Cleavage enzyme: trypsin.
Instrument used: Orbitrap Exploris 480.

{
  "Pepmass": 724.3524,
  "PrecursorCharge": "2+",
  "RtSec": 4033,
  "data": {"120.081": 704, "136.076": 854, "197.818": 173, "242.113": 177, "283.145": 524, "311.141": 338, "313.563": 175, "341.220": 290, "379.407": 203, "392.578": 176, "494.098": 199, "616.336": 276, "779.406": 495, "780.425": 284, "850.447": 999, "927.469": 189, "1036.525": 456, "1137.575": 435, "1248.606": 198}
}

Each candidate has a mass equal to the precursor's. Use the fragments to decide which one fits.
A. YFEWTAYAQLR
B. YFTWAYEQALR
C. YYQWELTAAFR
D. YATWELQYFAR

Answer: B
Ion types: b and y; matched: 2 for A, 5 for B, 0 for C and 0 for D.

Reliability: 99%
Peak assignments:
120.081  F immonium
136.076  Y immonium
283.145  a2
311.141  b2
779.406  y6
850.447  y7
1036.525  y8
1137.575  y9